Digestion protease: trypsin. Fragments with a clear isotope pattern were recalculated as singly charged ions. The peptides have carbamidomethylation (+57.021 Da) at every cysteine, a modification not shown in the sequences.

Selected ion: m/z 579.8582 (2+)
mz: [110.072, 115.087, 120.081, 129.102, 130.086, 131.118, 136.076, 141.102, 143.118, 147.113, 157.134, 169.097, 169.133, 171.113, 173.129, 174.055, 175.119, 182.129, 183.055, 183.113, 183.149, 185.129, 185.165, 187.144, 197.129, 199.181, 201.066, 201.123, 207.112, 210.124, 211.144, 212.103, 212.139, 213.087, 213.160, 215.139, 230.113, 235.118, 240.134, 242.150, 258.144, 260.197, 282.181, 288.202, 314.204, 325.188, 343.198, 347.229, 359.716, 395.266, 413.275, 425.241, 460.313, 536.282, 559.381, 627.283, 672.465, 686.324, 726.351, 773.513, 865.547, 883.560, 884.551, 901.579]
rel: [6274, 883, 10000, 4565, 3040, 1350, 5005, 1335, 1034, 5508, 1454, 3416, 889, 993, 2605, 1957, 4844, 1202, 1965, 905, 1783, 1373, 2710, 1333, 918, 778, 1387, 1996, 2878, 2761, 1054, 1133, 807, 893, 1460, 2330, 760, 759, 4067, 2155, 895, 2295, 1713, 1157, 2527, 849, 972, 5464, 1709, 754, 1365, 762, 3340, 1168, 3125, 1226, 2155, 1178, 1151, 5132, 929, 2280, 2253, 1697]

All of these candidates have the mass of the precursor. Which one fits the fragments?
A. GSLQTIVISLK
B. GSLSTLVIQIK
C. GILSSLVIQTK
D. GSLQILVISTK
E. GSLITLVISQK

Answer: A, GSLQTIVISLK.

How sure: 0.99
Assignments: 129.102 (y1-H2O+); 130.086 (y1-NH3+); 147.113 (y1+); 240.134 (b3-H2O+); 258.144 (b3+); 260.197 (y2+); 325.188 (int. LQT-H2O); 343.198 (int. LQT); 347.229 (y3+); 413.275 (int. IVIS); 460.313 (y4+); 559.381 (y5+); 672.465 (y6+); 773.513 (y7+); 883.560 (y8-H2O+); 884.551 (y8-NH3+); 901.579 (y8+)